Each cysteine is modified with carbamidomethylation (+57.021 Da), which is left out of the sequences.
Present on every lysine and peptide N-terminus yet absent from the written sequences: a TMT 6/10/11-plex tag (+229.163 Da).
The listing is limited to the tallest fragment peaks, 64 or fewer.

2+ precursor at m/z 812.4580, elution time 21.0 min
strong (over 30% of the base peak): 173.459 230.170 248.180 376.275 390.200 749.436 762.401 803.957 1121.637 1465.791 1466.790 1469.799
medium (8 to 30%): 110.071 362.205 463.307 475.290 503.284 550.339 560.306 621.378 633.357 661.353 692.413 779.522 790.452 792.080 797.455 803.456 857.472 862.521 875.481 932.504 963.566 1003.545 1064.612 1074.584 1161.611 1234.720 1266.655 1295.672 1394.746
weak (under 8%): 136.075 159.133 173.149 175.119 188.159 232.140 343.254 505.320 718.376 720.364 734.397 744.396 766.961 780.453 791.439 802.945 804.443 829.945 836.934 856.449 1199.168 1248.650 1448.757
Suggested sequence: CIGTTLGAASSK (0.99)
Molecular formula: C63[13C]8H124N16[15N]2O22S
Theoretical neutral mass: 1622.9067 Da
Mass error: -3.3 ppm
Explained intensity: 60%
Protein match: Maestro heat-like repeat-containing protein family member 1 (MROH1, Q8NDA8)
Taxon: Homo sapiens
Ions assigned:
- intact tag, 230.170
- a1, 362.205
- y1, 376.275
- b1, 390.200
- y2, 463.307
- a2, 475.290
- b2, 503.284
- y3, 550.339
- b3, 560.306
- y4, 621.378
- a4, 633.357
- b4, 661.353
- y5, 692.413
- b5-H2O, 744.396
- y6, 749.436
- b5, 762.401
- p-H2O^2, 803.456
- p-H2O^2 isotope, 803.957
- b6-H2O, 857.472
- y7, 862.521
- b6, 875.481
- b7, 932.504
- y8, 963.566
- b8, 1003.545
- y9, 1064.612
- b9, 1074.584
- y10, 1121.637
- b10, 1161.611
- y11, 1234.720
- b11, 1248.650

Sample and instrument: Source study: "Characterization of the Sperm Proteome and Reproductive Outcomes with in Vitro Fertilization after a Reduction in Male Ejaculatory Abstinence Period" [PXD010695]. This sample is of Homo sapiens origin. The sample: material: sperm from semen; clinical group: normal. The peptides result from digestion with trypsin. Fragment spectra were generated by HCD and measured on Orbitrap Fusion.